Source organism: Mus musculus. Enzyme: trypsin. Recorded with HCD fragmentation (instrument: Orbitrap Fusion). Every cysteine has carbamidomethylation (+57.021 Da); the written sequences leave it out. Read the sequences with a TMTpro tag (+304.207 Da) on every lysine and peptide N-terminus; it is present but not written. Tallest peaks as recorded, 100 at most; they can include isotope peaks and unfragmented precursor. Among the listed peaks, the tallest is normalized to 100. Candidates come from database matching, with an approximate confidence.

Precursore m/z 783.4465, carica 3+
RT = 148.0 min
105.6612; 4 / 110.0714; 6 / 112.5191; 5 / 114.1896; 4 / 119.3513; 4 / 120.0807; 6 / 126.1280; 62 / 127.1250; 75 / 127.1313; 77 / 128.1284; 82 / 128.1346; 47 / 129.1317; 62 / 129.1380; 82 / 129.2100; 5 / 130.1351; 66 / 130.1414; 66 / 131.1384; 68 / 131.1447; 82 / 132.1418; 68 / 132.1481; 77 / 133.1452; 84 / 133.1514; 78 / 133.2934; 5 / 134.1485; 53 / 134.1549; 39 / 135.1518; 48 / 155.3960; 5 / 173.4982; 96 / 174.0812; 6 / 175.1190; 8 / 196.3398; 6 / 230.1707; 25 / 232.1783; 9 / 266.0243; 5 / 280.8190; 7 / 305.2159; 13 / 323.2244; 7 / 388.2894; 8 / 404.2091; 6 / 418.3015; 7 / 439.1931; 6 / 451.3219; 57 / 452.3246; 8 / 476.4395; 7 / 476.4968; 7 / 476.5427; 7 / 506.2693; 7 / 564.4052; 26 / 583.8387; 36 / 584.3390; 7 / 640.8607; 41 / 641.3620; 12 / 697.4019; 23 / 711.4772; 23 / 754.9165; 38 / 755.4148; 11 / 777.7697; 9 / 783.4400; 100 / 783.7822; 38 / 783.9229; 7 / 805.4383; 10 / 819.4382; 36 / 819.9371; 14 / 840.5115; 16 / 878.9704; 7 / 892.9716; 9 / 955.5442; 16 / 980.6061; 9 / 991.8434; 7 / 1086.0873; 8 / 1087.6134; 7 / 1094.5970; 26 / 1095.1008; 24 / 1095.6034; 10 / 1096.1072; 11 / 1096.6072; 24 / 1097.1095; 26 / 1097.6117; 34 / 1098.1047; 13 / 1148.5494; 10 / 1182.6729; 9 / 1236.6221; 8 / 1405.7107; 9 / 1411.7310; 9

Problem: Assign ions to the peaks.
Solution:
451.3219 y(1) +K
564.4052 y(2) +L
711.4772 y(3) +F
840.5115 y(4) +E
955.5442 y(5) +D
1182.6729 y(7) +NL
980.6061 b(4)
583.8387 b(6)²⁺ +AD
640.8607 b(7)²⁺ +N
697.4019 b(8)²⁺ +L
754.9165 b(9)²⁺ +D
819.4382 b(10)²⁺ +E
892.9716 b(11)²⁺ +F
777.7697 precursor-NH3³⁺
120.0807 imm F
305.2159 cleaved tag
126.1280 reporter
127.1250 reporter
127.1313 reporter
128.1284 reporter
128.1346 reporter
129.1317 reporter
129.1380 reporter
130.1351 reporter
130.1414 reporter
131.1384 reporter
131.1447 reporter
132.1418 reporter
132.1481 reporter
133.1452 reporter
133.1514 reporter
134.1485 reporter
134.1549 reporter
135.1518 reporter
452.3246 y(1) M+1
584.3390 b(6)²⁺ M+1
641.3620 b(7)²⁺ M+1
755.4148 b(9)²⁺ M+1
819.9371 b(10)²⁺ M+1

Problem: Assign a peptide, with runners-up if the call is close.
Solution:
1. KGGEADNLDEFLK, probability 99%